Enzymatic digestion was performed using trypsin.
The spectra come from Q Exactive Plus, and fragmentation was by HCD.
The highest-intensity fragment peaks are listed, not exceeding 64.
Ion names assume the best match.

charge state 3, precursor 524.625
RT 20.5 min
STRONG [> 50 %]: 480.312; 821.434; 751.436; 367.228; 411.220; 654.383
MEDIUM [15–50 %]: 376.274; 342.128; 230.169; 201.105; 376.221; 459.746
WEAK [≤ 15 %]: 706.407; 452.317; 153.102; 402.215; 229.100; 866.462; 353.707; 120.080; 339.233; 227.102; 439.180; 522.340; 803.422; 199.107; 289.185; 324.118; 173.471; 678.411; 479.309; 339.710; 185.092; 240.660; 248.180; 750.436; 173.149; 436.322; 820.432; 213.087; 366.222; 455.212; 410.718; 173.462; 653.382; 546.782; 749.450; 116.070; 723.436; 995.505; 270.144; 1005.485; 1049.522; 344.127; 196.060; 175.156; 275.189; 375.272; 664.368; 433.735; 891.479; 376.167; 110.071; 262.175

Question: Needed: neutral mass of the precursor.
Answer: 1570.853 Da [(m/z − 1.00728) × 3].

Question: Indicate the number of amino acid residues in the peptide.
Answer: The peptide is 9 residues long.

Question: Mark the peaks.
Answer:
376.274	y1
262.175	y2^2
654.383	y3
751.436	y4
376.221	y4^2
866.462	y5
433.735	y5^2
995.505	y6
546.782	y7^2
367.228	b1
480.312	b2
240.660	b2^2
289.185	b3^2
706.407	b4
353.707	b4^2
821.434	b5
411.220	b5^2
459.746	b6^2
1049.522	b7
803.422	b5-H2O
402.215	b5-H2O^2
339.233	a1
452.317	a2
678.411	a4
185.092	internal DP-CO
199.107	internal PE-CO
201.105	internal PM-CO
213.087	internal DP
227.102	internal PE
229.100	internal PM
324.118	internal PED-H2O
342.128	internal PED
344.127	internal DPM
376.167	internal PMF
439.180	internal PEDP
455.212	internal LPED
110.071	H immonium
120.080	F immonium
230.169	tag ion

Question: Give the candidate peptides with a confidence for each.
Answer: (tmt)-HLPEDPMFK(tmt)
Assignment confidence: very strong

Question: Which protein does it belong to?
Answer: Citrate synthase (CTHT_0008530, G0S029, Chaetomium thermophilum), residues 376 to 384.

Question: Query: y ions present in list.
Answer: y1, y2, y3, y4, y5, y6 and y7.

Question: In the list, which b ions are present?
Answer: b1, b2, b3, b4, b5, b6 and b7.

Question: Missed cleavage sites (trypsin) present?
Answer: Zero.